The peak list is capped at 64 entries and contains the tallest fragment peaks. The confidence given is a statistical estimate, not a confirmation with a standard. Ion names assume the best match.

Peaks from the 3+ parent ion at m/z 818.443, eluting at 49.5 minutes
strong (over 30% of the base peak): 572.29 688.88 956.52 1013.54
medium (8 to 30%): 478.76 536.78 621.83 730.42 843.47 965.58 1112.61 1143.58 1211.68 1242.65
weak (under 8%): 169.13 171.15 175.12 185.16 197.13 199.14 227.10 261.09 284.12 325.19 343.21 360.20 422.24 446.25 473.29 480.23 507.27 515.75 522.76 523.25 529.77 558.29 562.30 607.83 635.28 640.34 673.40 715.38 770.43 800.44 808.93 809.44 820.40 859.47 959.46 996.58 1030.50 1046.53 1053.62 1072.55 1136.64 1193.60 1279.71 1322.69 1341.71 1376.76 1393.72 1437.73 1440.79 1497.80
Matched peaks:
y1: 175.12
y4: 360.20
y5: 473.29
y7: 673.40
y8: 730.42
y9: 859.47
y10: 956.52
y10^2: 478.76
y11: 1013.54
y11^2: 507.27
y12: 1112.61
y13: 1211.68
b11: 1072.55
b11^2: 536.78
b12: 1143.58
b12^2: 572.29
b13: 1242.65
b13^2: 621.83
b14: 1341.71
b15: 1440.79
b16: 1497.80
int. VP-28: 169.13
int. VV-28: 171.15
int. VP: 197.13
int. VV: 199.14
int. PE: 227.10
int. GPE: 284.12
int. PVGA: 325.19
int. PEHGDV: 635.28
Peptide call: LAPEHGDVPVGAVVVGPEGTVLGAGR (0.90)
Formula: C108H177N31O34
Theoretical neutral mass: 2452.3074 Da
Bond coverage: 12 of 25
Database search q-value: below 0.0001
Precursor neutral mass: 2452.307 Da

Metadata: The sample is from Frankia alni ACN14a. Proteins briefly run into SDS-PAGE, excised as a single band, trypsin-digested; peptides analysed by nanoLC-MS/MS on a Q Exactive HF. Recorded for this sample: strain: ACN14a. The protease here was trypsin.